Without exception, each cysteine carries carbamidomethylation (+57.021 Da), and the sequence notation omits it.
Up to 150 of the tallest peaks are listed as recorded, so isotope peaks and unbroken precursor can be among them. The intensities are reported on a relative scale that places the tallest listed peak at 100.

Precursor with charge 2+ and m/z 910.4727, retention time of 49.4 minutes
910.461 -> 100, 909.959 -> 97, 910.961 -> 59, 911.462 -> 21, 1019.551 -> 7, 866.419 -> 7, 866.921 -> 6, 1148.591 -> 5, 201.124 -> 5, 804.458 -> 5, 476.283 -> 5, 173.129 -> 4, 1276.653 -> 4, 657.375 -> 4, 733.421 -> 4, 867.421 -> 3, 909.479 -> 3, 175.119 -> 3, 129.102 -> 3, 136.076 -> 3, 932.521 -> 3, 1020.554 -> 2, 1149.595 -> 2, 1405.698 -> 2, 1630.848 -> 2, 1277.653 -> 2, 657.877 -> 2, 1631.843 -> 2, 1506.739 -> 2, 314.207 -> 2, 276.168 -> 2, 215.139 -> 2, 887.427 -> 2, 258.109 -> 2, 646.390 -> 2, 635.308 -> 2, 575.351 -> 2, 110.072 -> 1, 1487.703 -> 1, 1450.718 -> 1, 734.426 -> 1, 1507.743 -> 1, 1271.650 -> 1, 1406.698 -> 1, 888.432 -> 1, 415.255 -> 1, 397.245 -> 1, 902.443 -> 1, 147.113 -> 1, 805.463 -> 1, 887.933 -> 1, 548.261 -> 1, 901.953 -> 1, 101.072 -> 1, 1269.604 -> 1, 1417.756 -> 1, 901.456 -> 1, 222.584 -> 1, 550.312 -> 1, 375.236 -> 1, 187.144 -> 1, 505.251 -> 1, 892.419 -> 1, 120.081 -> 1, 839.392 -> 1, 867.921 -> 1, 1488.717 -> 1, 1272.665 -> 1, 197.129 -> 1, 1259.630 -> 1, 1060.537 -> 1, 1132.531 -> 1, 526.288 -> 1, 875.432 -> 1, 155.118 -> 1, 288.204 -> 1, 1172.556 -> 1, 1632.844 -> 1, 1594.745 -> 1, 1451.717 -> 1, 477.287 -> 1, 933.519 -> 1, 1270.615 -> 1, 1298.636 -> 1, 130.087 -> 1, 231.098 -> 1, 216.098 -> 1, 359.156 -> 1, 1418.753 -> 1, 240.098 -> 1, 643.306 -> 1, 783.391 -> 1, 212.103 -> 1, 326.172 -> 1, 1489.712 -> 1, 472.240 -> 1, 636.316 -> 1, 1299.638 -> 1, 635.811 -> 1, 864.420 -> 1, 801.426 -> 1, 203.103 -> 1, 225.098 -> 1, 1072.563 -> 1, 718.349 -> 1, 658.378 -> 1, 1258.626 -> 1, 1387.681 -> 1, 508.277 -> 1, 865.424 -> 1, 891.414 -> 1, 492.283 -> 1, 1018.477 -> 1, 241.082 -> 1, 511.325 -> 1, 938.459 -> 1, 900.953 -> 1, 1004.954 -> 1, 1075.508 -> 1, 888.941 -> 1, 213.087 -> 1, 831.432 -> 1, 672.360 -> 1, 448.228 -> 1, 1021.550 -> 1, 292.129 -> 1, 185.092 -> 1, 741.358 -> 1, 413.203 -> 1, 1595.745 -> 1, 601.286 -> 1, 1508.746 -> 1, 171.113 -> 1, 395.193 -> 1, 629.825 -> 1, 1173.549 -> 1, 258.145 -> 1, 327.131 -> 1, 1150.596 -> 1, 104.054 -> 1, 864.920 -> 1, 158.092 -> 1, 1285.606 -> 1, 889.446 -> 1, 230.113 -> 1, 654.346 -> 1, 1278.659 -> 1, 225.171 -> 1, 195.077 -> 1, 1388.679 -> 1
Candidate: SILTEQESQASAVTVTR, 99%
Mods: none | Elemental formula: C75H130N22O30 | Monoisotopic mass: 1818.9323 Da | Matched intensity: 20% | Bonds covered: 15 of 16 | Precursor neutral mass: 1818.931 Da | Residues whose order the peaks leave open: S1-I2
What each peak is: 175.119 = y(1) +R; 276.168 = y(2) +T; 375.236 = y(3) +V; 476.283 = y(4) +T; 575.351 = y(5) +V; 646.390 = y(6) +A; 733.421 = y(7) +S; 804.458 = y(8) +A; 932.521 = y(9) +Q; 1019.551 = y(10) +S; 1148.591 = y(11) +E; 1276.653 = y(12) +Q; 1405.698 = y(13) +E; 1506.739 = y(14) +T; 201.124 = b(2) +SI; 314.207 = b(3) +L; 415.255 = b(4) +T; 672.360 = b(6) +EQ; 158.092 = y(1)-NH3; 1259.630 = y(12)-NH3; 629.825 = y(12)-H2O 2+; 1387.681 = y(13)-H2O; 397.245 = b(4)-H2O; 526.288 = b(5)-H2O; 654.346 = b(6)-H2O; 783.391 = b(7)-H2O; 173.129 = a(2); 171.113 = int AV; 187.144 = int LT-CO; 197.129 = int LT-H2O; 203.103 = int TE-CO; 212.103 = int ASA-H2O; 213.087 = int TE-H2O; 215.139 = int LT; 216.098 = int SQ; 230.113 = int ASA; 231.098 = int TE; 240.098 = int EQ-H2O; 258.109 = int EQ; 258.145 = int SAV; 359.156 = int TEQ; 472.240 = int LTEQ; 101.072 = imm(Q); 477.287 = y(4) M+1; 734.426 = y(7) M+1; 805.463 = y(8) M+1; 933.519 = y(9) M+1; 1020.554 = y(10) M+1; 1021.550 = y(10) M+2; 1149.595 = y(11) M+1; 1150.596 = y(11) M+2; 1277.653 = y(12) M+1; 1278.659 = y(12) M+2; 1388.679 = y(13)-H2O M+1; 1406.698 = y(13) M+1; 1507.743 = y(14) M+1; 1508.746 = y(14) M+2

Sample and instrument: The biological material was derived from Homo sapiens. Sample conditions: material: kidney tissue; method: LC-MS/MS, Q Exactive HF. Fragmentation was done with HCD.